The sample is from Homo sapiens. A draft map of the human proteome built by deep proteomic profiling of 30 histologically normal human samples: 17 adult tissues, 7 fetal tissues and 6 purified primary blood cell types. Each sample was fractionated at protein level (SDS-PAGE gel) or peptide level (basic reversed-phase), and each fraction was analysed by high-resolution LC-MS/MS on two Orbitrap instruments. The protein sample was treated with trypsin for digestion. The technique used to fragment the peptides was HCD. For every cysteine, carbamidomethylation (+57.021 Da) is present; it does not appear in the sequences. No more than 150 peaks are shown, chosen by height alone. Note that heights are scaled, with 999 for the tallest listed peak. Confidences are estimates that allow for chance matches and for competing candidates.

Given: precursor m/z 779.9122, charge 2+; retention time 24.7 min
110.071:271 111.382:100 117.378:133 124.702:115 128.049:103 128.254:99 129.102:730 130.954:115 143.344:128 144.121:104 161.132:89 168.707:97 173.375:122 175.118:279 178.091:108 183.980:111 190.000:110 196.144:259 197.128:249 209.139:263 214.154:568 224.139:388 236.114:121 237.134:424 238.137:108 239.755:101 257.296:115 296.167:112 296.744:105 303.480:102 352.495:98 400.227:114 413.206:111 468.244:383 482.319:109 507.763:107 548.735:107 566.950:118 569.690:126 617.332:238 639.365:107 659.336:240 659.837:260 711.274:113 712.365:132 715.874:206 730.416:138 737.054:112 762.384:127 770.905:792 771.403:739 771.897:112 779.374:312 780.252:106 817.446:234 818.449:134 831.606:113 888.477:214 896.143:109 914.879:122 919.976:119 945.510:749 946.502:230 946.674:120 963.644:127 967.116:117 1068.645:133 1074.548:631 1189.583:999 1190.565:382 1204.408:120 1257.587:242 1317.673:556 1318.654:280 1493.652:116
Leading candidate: QLKDEGASLAENKR
Confidence: 99%
Modified residues: none | Calculated mass: 1557.8111 Da | Cleavages seen: 10 of 13 | From protein: Tetratricopeptide repeat protein 33 (TTC33, Q6PID6) | Observed mass: 1557.810 Da | Residues the ladder does not order: A10-K13
Fragment assignments:
1189.583  y11+
770.905  precursor-H2O++
945.510  y9+
771.403  precursor-H2O++ isotope
1074.548  y10+
214.154  a2+
1317.673  y12+
224.139  b2-H2O+
468.244  b4-NH3+
175.118  y1+
659.837  y12++ isotope
659.336  y12++
617.332  y5+
817.446  y7+
888.477  y8+
715.874  y13++
730.416  y6+
818.449  y7+ isotope
400.227  y3-NH3+